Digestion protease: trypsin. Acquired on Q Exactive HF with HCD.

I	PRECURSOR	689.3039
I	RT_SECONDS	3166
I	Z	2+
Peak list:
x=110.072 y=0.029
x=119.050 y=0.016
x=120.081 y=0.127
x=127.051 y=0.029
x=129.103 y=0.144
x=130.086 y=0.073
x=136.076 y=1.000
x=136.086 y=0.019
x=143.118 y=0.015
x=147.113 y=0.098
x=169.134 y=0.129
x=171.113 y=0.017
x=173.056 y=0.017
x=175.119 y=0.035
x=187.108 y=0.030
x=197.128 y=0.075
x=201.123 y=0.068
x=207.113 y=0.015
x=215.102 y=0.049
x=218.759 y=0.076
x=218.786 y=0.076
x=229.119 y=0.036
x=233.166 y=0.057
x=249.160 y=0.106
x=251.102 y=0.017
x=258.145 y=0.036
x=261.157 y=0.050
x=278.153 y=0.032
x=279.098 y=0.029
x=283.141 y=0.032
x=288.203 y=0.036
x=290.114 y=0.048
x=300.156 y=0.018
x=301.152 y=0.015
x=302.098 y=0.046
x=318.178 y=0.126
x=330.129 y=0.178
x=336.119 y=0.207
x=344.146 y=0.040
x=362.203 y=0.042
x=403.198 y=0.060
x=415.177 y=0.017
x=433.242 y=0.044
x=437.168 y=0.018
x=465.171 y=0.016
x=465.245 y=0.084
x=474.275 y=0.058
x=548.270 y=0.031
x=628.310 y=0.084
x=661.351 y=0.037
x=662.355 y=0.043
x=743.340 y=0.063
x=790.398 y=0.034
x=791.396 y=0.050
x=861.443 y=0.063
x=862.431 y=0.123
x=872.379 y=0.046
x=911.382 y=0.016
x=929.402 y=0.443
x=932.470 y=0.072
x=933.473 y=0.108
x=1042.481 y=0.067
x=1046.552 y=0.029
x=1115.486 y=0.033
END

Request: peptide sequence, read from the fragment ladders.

For precursor m/z 689.3039 and charge 2+: neutral mass 1376.593 Da.

y fragments, read from the C-terminus, starting with one water and one proton (19.018):
y1 147.113: +128.095 = K
y2 261.157: +114.044 = N
y3 318.178: +57.021 = G
y4 465.245: +147.067 = F
y5 628.310: +163.065 = Y
y6 743.340: +115.030 = D
y7 872.379: +129.039 = E
y8 929.402: +57.023 = G
y9 1042.481: +113.079 = L/I
Final y -> MH+: 335.12 = a gap, left open

The b series is read from the N-terminus and starts from a proton (1.007):
b2 173.056: +172.049 = a gap (could be D + G, in either order)
b3 336.119: +163.063 = Y

Partial sequence: [gap 172.049]YLGEDYFGNK. L stands for leucine or isoleucine, which have the same mass.

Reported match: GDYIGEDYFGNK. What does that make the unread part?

- GD: calculated 172.048, observed 172.049
Peptide mass: 1376.588 Da (calculated).

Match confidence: firm, 99%
Peak assignments: Imm-F (120.081), y1-H2O (129.103), y1-NH3 (130.086), Imm-Y (136.076), IG-CO internal (143.118), y1 (147.113), IG internal (171.113), b2 (173.056), DY-CO internal (251.102), y2 (261.157), DY internal (279.098), IGE internal (300.156), y3-NH3 (301.152), GED internal (302.098), y3 (318.178), b3 (336.119), y4 (465.245), y5 (628.310), y6 (743.340), y7 (872.379), y8-H2O (911.382), y8 (929.402), y9 (1042.481)
Probable second peptide in the scan: VDDLAAELDASQK, charge 2, m/z 687.84; its peaks: b2 (215.102), b3 (330.129), y3 (362.203), y4 (433.242), y5 (548.270), y6 (661.351), y7 (790.398), y9 (932.470)